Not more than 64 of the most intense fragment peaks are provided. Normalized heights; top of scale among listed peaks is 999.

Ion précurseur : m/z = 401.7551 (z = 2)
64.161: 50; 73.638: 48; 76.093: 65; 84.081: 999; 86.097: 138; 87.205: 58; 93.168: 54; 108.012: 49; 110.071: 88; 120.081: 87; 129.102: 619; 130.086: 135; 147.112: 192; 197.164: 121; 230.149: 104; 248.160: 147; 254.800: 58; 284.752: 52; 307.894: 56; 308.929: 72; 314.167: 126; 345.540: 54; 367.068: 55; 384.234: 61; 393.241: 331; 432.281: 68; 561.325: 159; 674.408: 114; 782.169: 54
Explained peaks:
84.08	imm(K-NH3)
86.10	imm(L/I)
129.10	y1-H2O
130.09	y1-NH3
147.11	y1
230.15	y2-H2O
248.16	y2
393.24	p-NH3++
432.28	y4
561.33	y5
674.41	y6
Match: KIEAITK
ID confidence: 95%
Formula: C36H67N9O11
Monoisotopic mass: 801.4960 Da
Precursor mass error: -0.4 ppm
Measured neutral mass: 801.496 Da

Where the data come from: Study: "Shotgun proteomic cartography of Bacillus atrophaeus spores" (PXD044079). The origin of the sample is Bacillus atrophaeus ATCC 9372. Experimental condition: strain: ATCC 9372; material: spores; extract: SDS-PAGE single band, trypsin digest. Protein digestion was performed with trypsin. Analysis was carried out on Q Exactive HF.